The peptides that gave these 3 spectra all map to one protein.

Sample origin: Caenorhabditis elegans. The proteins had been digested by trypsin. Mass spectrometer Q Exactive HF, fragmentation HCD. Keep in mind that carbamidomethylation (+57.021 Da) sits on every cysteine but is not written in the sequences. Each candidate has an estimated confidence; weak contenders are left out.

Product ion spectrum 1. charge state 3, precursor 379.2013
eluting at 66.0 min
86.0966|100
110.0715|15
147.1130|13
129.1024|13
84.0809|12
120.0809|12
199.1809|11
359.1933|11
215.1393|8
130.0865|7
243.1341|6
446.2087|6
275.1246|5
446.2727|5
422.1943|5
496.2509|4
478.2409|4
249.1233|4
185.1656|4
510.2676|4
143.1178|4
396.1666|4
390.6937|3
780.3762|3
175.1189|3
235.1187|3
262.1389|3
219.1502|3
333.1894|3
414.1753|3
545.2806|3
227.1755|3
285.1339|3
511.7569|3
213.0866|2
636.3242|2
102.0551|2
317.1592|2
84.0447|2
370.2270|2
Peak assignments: 84.0447 (immonium E-H2O); 84.0809 (immonium K-NH3); 86.0966 (immonium L/I); 102.0551 (immonium E); 110.0715 (immonium H); 120.0809 (immonium F); 129.1024 (y1-H2O); 130.0865 (y1-NH3); 147.1130 (y1); 199.1809 (a2); 213.0866 (internal PD); 215.1393 (internal LE-CO); 227.1755 (b2); 235.1187 (internal HP); 243.1341 (internal LE); 262.1389 (y2); 275.1246 (internal HH); 285.1339 (internal FH); 317.1592 (y5++); 359.1933 (y3); 390.6937 (y6++); 396.1666 (internal EFH-H2O); 414.1753 (internal EFH); 422.1943 (internal FHH); 446.2087 (y7-H2O++); 478.2409 (y4-H2O); 496.2509 (y4); 511.7569 (y8++); 780.3762 (y6)
Possible peptides:
* ILEFHHPDK (confident)

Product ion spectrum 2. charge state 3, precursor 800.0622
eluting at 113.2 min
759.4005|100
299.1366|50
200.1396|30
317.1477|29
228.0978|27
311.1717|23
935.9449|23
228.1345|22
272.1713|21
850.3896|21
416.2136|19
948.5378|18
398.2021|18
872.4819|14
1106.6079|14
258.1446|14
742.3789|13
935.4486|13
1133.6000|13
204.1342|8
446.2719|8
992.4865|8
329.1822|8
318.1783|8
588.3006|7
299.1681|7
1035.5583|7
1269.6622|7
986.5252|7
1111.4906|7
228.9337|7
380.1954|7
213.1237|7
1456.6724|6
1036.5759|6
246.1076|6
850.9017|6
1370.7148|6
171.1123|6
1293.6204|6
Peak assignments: 171.1123 (internal AV); 200.1396 (internal NI-CO); 204.1342 (y2); 228.0978 (b3-H2O); 228.1345 (internal NI); 246.1076 (b3); 258.1446 (internal SAV); 299.1366 (b4-H2O); 317.1477 (b4); 318.1783 (y3); 329.1822 (internal ASAV); 398.2021 (b5-H2O); 416.2136 (b5); 446.2719 (y4); 742.3789 (y7-NH3); 759.4005 (y7); 850.3896 (y15++); 872.4819 (y8); 935.4486 (y17++); 935.9449 (y17++ M+1); 986.5252 (y9); 1133.6000 (y10); 1293.6204 (y11); 1456.6724 (y12)
Possible peptides:
* SASAVLGIGADYCFNIPTDKNGK (confident)

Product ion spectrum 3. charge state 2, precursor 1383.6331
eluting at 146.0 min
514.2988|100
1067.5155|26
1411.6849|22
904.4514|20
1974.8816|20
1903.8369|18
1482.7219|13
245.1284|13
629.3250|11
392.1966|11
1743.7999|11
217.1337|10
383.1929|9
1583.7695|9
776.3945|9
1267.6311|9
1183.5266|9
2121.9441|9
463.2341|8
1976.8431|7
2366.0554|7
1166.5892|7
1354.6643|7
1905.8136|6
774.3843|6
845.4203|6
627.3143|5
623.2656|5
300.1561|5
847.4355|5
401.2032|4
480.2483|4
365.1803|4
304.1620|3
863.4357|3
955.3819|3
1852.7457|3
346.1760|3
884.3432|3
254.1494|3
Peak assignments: 217.1337 (internal PF-CO); 245.1284 (internal PF); 300.1561 (b3); 304.1620 (y2); 346.1760 (internal TPF); 383.1929 (b4-H2O); 392.1966 (internal PFF); 401.2032 (b4); 463.2341 (internal PFFA); 480.2483 (b5-H2O); 514.2988 (y4); 623.2656 (internal PFFAC); 627.3143 (b6-H2O); 629.3250 (y5); 774.3843 (b7-H2O); 776.3945 (y6); 845.4203 (b8-H2O); 847.4355 (y7); 863.4357 (b8); 904.4514 (y8); 1067.5155 (y9); 1166.5892 (y10); 1183.5266 (y21++); 1267.6311 (y11); 1354.6643 (y12); 1411.6849 (y13); 1482.7219 (y14); 1583.7695 (y15); 1743.7999 (y16); 1903.8369 (y17); 1974.8816 (y18); 2121.9441 (y19); 2366.0554 (y21)
Possible peptides:
* EGLTPFFACCTAGSTVYGAFDPLER (confident)

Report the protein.
Glutamate decarboxylase 1 (unc-25, G5EDB7).

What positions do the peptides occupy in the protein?
ILEFHHPDK (56-64), SASAVLGIGADYCFNIPTDKNGK (211-233), EGLTPFFACCTAGSTVYGAFDPLER (249-273).

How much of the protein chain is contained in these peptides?
57 of the 508 residues, or 11%.